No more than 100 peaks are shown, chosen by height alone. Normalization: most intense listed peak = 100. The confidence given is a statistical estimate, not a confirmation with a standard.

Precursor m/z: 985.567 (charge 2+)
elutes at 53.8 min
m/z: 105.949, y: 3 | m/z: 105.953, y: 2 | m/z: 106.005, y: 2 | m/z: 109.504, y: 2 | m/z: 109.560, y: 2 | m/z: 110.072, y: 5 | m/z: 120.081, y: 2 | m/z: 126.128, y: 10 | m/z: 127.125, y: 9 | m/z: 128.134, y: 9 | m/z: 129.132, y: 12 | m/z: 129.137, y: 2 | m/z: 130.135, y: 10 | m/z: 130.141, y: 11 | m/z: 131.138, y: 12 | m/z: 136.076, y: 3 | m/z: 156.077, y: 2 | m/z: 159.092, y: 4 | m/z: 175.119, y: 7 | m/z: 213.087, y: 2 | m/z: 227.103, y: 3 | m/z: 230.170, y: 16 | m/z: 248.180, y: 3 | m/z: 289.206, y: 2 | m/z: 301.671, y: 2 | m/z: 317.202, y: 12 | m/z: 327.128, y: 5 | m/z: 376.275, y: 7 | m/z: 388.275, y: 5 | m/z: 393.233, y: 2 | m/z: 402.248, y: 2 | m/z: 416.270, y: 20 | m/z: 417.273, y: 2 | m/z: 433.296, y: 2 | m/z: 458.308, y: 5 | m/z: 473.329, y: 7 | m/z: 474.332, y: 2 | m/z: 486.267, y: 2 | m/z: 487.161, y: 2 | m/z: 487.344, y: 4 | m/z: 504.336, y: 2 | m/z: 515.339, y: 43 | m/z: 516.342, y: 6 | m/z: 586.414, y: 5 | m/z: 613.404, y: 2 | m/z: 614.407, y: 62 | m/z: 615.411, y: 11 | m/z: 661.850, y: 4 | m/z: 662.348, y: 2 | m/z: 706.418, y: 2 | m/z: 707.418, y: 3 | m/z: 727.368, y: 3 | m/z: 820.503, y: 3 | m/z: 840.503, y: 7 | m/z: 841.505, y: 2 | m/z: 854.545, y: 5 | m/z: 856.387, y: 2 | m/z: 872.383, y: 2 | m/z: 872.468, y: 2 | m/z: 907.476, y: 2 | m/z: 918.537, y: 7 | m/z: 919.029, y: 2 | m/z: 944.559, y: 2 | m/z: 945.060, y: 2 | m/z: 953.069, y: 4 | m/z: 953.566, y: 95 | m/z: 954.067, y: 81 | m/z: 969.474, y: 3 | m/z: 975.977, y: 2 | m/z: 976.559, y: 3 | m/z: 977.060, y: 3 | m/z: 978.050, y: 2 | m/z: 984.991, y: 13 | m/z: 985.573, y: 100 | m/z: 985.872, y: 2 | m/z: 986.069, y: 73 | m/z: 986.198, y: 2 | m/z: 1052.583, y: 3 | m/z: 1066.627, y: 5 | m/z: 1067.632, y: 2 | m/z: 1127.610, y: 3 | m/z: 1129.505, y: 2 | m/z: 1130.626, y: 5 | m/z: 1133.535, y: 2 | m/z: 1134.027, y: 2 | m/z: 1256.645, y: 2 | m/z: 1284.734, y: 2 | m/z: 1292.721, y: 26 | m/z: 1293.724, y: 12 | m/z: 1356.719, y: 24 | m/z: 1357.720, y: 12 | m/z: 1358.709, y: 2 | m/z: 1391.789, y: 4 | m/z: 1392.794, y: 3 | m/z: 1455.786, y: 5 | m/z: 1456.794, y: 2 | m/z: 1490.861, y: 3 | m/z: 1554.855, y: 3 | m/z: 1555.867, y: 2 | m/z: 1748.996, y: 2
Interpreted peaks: 953.566 [prec-CH4SO++] | 954.067 [prec-CH4SO++ isotope] | 614.407 [b(4)+] | 515.339 [b(3)+] | 1292.721 [y(12)-CH4SO+] | 1356.719 [y(12)+] | 416.270 [b(2)+] | 230.170 [whole tag] | 129.132 [tag reporter] | 317.202 [b(1)+] | 1357.720 [y(12)+ isotope] | 131.138 [tag reporter] | 1293.724 [y(12)-CH4SO+ isotope] | 130.141 [tag reporter] | 615.411 [b(4)+ isotope] | 130.135 [tag reporter] | 126.128 [tag reporter] | 127.125 [tag reporter] | 128.134 [tag reporter] | 175.119 [y(1)+] | 840.503 [b(6)+] | 918.537 [y(8)+] | 516.342 [b(3)+ isotope] | 854.545 [y(8)-CH4SO+] | 586.414 [a(4)+] | 1066.627 [y(10)-CH4SO+] | 1130.626 [y(10)+] | 1455.786 [y(13)+] | 388.275 [a(2)+] | 1391.789 [y(13)-CH4SO+] | 487.344 [a(3)+] | 1554.855 [y(14)+] | 227.103 [internal-PE] | 1392.794 [y(13)-CH4SO+ isotope] | 1052.583 [b(8)+] | 976.559 [prec-H2O++] | 977.060 [prec-H2O++ isotope] | 1490.861 [y(14)-CH4SO+] | 213.087 [internal-PD] | 1456.794 [y(13)+ isotope] | 289.206 [a(1)+] | 1555.867 [y(14)+ isotope] | 841.505 [b(6)+ isotope] | 1067.632 [y(10)-CH4SO+ isotope] | 129.137 [tag reporter] | 417.273 [b(2)+ isotope]
Suggested sequence: [TMT6plex]-SVVVPEPDILVTM[Oxidation]LGR (0.99)
Chemical formula: C85[13C]4H153N20[15N]O26S | Calculated mass: 1969.1121 Da | Precursor neutral mass: 1969.119 Da

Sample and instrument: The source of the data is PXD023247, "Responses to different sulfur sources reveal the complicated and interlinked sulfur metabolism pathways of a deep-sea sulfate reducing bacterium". The material is from Oceanidesulfovibrio marinus. Experimental condition: run type: fraction series; strain: CS1; material: cells. The enzyme used for digestion was trypsin. Measured on Q Exactive Plus (HCD).